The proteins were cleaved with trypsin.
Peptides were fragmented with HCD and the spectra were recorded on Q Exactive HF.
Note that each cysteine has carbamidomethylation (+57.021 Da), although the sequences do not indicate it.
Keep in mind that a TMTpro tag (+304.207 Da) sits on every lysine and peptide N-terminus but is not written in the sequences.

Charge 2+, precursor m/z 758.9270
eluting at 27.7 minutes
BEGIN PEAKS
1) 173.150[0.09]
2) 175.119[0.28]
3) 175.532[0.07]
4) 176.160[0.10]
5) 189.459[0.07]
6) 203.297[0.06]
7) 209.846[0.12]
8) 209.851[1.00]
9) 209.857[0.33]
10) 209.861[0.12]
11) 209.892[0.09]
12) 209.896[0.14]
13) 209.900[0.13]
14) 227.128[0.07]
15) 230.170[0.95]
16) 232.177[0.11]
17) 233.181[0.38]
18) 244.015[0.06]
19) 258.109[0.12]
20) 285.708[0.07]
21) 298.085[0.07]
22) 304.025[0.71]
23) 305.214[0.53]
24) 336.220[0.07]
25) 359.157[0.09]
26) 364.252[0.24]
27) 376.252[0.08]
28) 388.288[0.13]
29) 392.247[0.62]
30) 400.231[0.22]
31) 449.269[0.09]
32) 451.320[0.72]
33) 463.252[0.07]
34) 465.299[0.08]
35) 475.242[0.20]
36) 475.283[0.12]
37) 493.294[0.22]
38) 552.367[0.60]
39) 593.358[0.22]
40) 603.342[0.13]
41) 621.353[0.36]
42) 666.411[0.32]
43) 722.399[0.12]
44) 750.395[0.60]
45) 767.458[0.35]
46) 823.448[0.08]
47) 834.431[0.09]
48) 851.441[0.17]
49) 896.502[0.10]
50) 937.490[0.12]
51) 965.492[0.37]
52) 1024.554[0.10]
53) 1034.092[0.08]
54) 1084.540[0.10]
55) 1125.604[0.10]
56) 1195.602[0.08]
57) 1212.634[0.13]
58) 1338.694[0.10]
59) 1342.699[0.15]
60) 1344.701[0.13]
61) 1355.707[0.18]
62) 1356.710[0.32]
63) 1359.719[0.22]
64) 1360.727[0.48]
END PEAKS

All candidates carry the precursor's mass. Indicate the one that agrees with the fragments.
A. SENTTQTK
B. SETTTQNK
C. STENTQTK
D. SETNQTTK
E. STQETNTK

STQETNTK, candidate E. Looking at matched b and y ions, we get 5 for A, 3 for B, 7 for C, 5 for D and 13 for E.

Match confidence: secure, 99%
Explained peaks: intact tag 305.214, internal TQE 359.157, a(1) 364.252, b(1) 392.247, y(1) 451.320, a(2) 465.299, b(2)-H2O 475.283, b(2) 493.294, y(2) 552.367, a(3) 593.358, b(3)-H2O 603.342, b(3) 621.353, y(3) 666.411, a(4) 722.399, b(4) 750.395, y(4) 767.458, a(5) 823.448, b(5) 851.441, y(5) 896.502, a(6) 937.490, b(6) 965.492, y(6) 1024.554, y(7) 1125.604